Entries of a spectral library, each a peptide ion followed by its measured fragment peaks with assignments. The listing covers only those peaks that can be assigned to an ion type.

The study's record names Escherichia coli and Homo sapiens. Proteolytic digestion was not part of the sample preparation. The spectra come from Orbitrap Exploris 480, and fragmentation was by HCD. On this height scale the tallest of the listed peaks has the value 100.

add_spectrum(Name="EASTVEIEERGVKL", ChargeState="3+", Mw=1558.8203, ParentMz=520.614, data=[(173.092, 83, "a2"), (183.076, 42, "b2-H2O"), (201.087, 33, "b2"), (260.197, 46, "y2"), (472.283, 43, "y8 2+"), (527.798, 48, "y9-H2O 2+"), (536.804, 100, "y9 2+"), (586.340, 65, "y10 2+"), (636.858, 35, "y11 2+"), (680.378, 30, "y12 2+"), (812.469, 25, "y7-H2O"), (830.472, 71, "y7"), (943.553, 52, "y8"), (1072.597, 55, "y9")])
Reliability: 0.99